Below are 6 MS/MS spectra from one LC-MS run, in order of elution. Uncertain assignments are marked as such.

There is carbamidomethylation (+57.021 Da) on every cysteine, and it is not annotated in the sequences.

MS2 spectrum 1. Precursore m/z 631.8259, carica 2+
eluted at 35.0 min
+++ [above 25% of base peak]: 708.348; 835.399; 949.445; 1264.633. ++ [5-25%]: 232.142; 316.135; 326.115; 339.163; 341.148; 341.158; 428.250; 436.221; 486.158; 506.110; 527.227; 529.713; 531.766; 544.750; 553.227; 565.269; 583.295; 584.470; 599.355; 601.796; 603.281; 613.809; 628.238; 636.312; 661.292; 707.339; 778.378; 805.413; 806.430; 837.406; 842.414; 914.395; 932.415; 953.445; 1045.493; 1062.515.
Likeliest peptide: VTINGAAAEMGTK 0.99
Error: +2.9 ppm
Order not shown by the fragments: V1-T2, M10-K13
Peak identities: 428.250 [b4], 436.221 [y4], 531.766 [y11²⁺], 565.269 [y5], 636.312 [y6], 707.339 [y7], 778.378 [y8], 835.399 [y9], 932.415 [y10-NH3], 949.445 [y10], 1045.493 [y11-NH3], 1062.515 [y11]

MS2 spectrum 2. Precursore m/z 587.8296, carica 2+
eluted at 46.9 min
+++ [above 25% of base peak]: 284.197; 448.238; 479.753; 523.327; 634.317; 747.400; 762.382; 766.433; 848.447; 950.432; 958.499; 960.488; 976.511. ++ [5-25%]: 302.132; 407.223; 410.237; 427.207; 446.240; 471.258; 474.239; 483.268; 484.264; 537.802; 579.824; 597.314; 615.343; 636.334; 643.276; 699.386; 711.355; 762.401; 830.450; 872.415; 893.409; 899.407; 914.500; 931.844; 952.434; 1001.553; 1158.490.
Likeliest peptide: VVQTIWAETK 0.50; or VVQTLWAETK 0.50
Leucine and isoleucine cannot be told apart here.
Peak identities under the best match: 302.132 [internal AET], 410.237 [b4-H2O], 448.238 [y4], 479.753 [y8-H2O²⁺], 523.327 [b5-H2O], 634.317 [y5], 747.400 [y6], 848.447 [y7], 958.499 [y8-H2O], 976.511 [y8]

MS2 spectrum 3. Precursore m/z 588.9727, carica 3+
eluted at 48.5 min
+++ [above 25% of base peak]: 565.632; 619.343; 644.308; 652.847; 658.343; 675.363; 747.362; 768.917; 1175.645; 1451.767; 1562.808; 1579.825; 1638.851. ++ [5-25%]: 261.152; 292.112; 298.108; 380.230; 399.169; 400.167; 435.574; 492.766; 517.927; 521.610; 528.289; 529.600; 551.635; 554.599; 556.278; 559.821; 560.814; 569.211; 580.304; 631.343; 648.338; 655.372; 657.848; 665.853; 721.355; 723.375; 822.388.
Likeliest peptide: ANQFEGGIKVNAFQNK 0.90
Error: +0.4 ppm
Order not shown by the fragments: A1-N2, G7-V10, N11-Q14, N15-K16
Peak identities: 261.152 [y2], 559.821 [y10²⁺], 652.847 [y12²⁺], 721.355 [y6], 1175.645 [y11], 1451.767 [y13], 1562.808 [y14-NH3], 1579.825 [y14]

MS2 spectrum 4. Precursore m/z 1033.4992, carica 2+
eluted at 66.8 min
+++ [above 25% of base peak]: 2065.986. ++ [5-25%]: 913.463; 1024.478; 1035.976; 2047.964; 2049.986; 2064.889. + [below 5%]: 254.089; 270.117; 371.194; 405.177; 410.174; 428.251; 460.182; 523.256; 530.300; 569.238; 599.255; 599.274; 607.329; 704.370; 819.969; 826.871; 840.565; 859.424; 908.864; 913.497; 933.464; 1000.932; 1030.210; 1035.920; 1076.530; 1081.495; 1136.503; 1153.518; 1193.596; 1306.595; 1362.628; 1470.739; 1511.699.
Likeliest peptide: QELSVFGNDYPTPDGTAVR 0.60; or something unlisted 0.40
Peak identities: 371.194 [b3], 704.370 [b6], 913.463 [y9], 1024.478 [parent-H2O²⁺], 1076.530 [y10], 1136.503 [b10-NH3], 1153.518 [b10], 1362.628 [y13], 2065.986 [parent]

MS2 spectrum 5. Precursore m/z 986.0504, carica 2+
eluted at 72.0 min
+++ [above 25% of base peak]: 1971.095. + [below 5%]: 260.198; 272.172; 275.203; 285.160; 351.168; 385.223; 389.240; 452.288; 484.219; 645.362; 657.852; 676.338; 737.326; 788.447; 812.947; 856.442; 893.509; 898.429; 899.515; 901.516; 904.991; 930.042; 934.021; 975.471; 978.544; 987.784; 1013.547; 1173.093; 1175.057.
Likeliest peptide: NAVIGLDFKNPVNTVEIK 0.90
Error: +1.3 ppm
Order not shown by the fragments: N1-A2, I4-K9, P11-V15, I17-K18
Peak identities: 260.198 [y2], 285.160 [b3], 389.240 [y3], 856.442 [b16²⁺], 893.509 [y16²⁺], 899.515 [y8], 1013.547 [y9], 1971.095 [parent]

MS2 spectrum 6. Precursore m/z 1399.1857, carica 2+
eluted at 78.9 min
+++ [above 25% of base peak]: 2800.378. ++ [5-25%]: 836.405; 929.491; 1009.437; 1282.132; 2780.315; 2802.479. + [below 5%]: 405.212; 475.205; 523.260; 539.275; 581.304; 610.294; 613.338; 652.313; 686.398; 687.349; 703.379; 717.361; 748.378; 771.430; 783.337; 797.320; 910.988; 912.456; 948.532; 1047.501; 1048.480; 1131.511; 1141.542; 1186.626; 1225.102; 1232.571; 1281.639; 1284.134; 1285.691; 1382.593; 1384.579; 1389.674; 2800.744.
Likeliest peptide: FSIGVNAM[Oxidation]LPIKQNLSNGNMEANYR 0.90
Error: -4.2 ppm
Order not shown by the fragments: F1-S2, I3-G4, V5-M8, L9-Q13, N14-N19, A22-R25
Peak identities: 405.212 [b4], 523.260 [y4], 652.313 [y5], 783.337 [y6], 836.405 [b8], 1282.132 [y23²⁺], 1382.593 [y12]

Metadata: Species of origin: Flavobacterium johnsoniae. Digestion protease: trypsin. Measured on timsTOF Pro.